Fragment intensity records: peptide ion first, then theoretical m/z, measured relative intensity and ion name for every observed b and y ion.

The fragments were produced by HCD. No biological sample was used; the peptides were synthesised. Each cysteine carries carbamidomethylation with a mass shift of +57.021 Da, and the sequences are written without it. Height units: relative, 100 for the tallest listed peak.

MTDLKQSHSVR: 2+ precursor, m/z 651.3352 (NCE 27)
175.12|35 "y1"
233.10|16 "b2"
274.19|8 "y2"
348.12|64 "b3"
359.18|16 "b6++"
361.22|25 "y3"
421.24|18 "y7++"
461.21|19 "b4"
477.78|76 "y8++"
498.28|14 "y4"
535.29|53 "y9++"
585.31|50 "y5"
585.81|47 "y10++"
589.30|13 "b5"
713.37|100 "y6"
717.36|19 "b6"
841.46|68 "y7"
941.45|13 "b8"
954.55|11 "y8"
1069.57|25 "y9"
1170.62|10 "y10"

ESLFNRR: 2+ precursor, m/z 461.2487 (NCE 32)
175.12|55 "y1"
217.08|24 "b2"
296.67|9 "y4++"
330.17|7 "b3"
331.22|4 "y2"
353.21|21 "y5++"
396.73|100 "y6++"
445.26|8 "y3"
592.33|14 "y4"
705.42|6 "y5"
747.38|19 "b6"
792.45|2 "y6"

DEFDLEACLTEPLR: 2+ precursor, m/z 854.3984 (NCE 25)
175.12|9 "y1"
245.08|61 "b2"
288.20|2 "y2"
385.26|86 "y3"
392.15|16 "b3"
507.17|53 "b4"
514.30|52 "y4"
544.77|1 "y9++"
601.32|5 "y10++"
615.35|44 "y5"
620.26|28 "b5"
728.43|30 "y6"
732.36|13 "y12++"
749.30|27 "b6"
820.34|18 "b7"
888.46|64 "y7"
959.50|100 "y8"
980.37|10 "b8"
1088.54|71 "y9"
1093.45|8 "b9"
1194.50|5 "b10"
1201.62|19 "y10"
1316.65|15 "y11"
1323.54|1 "b11"
1463.72|2 "y12"

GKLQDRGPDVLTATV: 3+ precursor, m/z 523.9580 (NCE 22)
118.09|49 "y1"
186.12|3 "b2"
219.13|41 "y2"
290.17|2 "y3"
391.22|1 "y4"
484.25|2 "b9++"
533.79|4 "b10++"
542.29|1 "b5"
590.33|14 "b11++"
640.85|23 "b12++"
676.37|94 "b13++"
718.40|37 "y7"
726.89|100 "b14++"
1066.56|1 "b10"

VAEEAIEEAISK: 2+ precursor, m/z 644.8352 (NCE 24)
147.11|7 "y1"
171.11|75 "b2"
234.14|43 "y2"
300.16|40 "b3"
347.23|15 "y3"
395.22|3 "y7++"
418.27|16 "y4"
429.20|32 "b4"
430.74|3 "y8++"
495.26|2 "y9++"
500.24|42 "b5"
547.31|28 "y5"
559.78|37 "y10++"
595.30|14 "y11++"
613.32|23 "b6"
676.35|100 "y6"
742.36|8 "b7"
789.44|81 "y7"
860.47|74 "y8"
871.40|5 "b8"
942.44|13 "b9"
989.51|55 "y9"
1055.53|8 "b10"
1118.56|62 "y10"
1142.56|1 "b11"
1189.59|24 "y11"

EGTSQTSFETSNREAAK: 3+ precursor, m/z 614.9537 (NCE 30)
145.10|5 "y3++"
147.11|10 "y1"
187.07|9 "b2"
218.15|5 "y2"
288.12|3 "b3"
289.19|3 "y3"
438.73|8 "y8++"
503.25|9 "y9++"
576.79|16 "y10++"
620.30|50 "y11++"
670.83|100 "y12++"
734.85|28 "y13++"
775.41|4 "y7"
778.37|32 "y14++"
828.89|10 "y15++"
857.41|7 "y16++"
876.45|7 "y8"
1005.50|3 "y9"
1152.56|2 "y10"

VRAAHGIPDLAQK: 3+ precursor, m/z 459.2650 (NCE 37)
147.11|13 "y1"
256.18|4 "b2"
268.16|100 "b5++"
275.17|14 "y2"
287.66|2 "y5++"
296.67|97 "b6++"
327.21|4 "b3"
336.19|12 "y6++"
346.21|19 "y3"
353.21|15 "b7++"
398.25|33 "b4"
459.25|12 "b9++"
459.29|13 "y4"
515.79|2 "b10++"
535.31|14 "b5"
551.31|1 "b11++"
574.32|17 "y5"
592.33|69 "b6"
671.37|33 "y6"
705.42|20 "b7"
784.46|1 "y7"
841.48|1 "y8"
917.50|6 "b9"
1030.58|1 "b10"
1101.62|1 "b11"

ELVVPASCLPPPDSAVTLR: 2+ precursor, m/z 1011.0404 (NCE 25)
175.12|2 "y1"
243.13|8 "b2"
342.20|33 "b3"
389.25|3 "y3"
441.27|13 "b4"
488.32|1 "y4"
526.79|3 "y10++"
609.36|1 "b6"
646.39|3 "y6"
696.39|3 "b7"
790.91|87 "y15++"
840.44|25 "y16++"
856.42|6 "b8"
955.52|9 "y9"
969.51|22 "b9"
1052.57|100 "y10"
1066.56|1 "b10"
1165.66|8 "y11"
1325.69|6 "y12"
1412.72|8 "y13"
1483.76|2 "y14"
1580.81|59 "y15"
1679.88|1 "y16"

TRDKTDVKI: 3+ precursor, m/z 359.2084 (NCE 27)
132.10|40 "y1"
251.14|4 "b4++"
258.16|12 "b2"
260.20|29 "y2"
288.17|10 "y5++"
301.67|16 "b5++"
359.18|16 "b6++"
359.27|15 "y3"
373.18|27 "b3"
408.71|26 "b7++"
472.76|41 "b8++"
474.29|25 "y4"
501.28|55 "b4"
575.34|10 "y5"
602.33|6 "b5"
717.35|100 "b6"
816.42|27 "b7"